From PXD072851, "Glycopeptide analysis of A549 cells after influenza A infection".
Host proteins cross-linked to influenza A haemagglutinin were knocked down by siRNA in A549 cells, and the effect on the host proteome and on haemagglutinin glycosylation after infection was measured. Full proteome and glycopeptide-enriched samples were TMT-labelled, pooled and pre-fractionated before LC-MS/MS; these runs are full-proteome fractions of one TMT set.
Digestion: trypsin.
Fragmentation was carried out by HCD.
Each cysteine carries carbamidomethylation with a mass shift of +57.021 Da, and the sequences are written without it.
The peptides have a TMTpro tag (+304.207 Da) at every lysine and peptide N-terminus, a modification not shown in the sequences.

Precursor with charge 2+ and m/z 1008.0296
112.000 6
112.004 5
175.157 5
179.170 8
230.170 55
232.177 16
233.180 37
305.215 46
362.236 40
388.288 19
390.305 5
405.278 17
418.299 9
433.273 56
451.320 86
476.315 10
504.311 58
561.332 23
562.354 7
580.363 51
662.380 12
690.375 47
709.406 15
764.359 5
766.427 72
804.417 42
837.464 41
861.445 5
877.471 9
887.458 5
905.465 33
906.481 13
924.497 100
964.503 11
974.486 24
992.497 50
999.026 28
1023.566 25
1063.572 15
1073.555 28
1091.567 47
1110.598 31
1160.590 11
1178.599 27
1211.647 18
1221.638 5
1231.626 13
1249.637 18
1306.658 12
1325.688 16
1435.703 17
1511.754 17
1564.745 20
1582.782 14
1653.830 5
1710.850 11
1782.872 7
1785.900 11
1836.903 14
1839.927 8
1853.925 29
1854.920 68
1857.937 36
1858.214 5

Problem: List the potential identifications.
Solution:
* GAAGENTSVSAGEEK (prob. 0.99)

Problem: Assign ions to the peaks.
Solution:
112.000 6 ?
112.004 5 ?
175.157 5 ?
179.170 8 ?
230.170 55 ?
232.177 16 ?
233.180 37 ?
305.215 46 intact tag
362.236 40 b1
388.288 19 ?
390.305 5 ?
405.278 17 a2
418.299 9 ?
433.273 56 b2
451.320 86 y1
476.315 10 a3
504.311 58 b3
561.332 23 b4
562.354 7 y2-H2O
580.363 51 y2
662.380 12 a5
690.375 47 b5
709.406 15 y3
764.359 5 ?
766.427 72 y4
804.417 42 b6
837.464 41 y5
861.445 5 ?
877.471 9 a7
887.458 5 b7-H2O
905.465 33 b7
906.481 13 y6-H2O
924.497 100 y6
964.503 11 a8
974.486 24 b8-H2O
992.497 50 b8
999.026 28 precursor-H2O²⁺
1023.566 25 y7
1063.572 15 a9
1073.555 28 b9-H2O
1091.567 47 b9
1110.598 31 y8
1160.590 11 b10-H2O
1178.599 27 b10
1211.647 18 y9
1221.638 5 a11
1231.626 13 b11-H2O
1249.637 18 b11
1306.658 12 b12
1325.688 16 y10
1435.703 17 b13
1511.754 17 y12
1564.745 20 b14
1582.782 14 y13
1653.830 5 y14
1710.850 11 ?
1782.872 7 ?
1785.900 11 ?
1836.903 14 ?
1839.927 8 ?
1853.925 29 ?
1854.920 68 ?
1857.937 36 ?
1858.214 5 ?

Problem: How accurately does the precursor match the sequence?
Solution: A theoretical m/z of 1008.0305 puts the error at -0.9 ppm.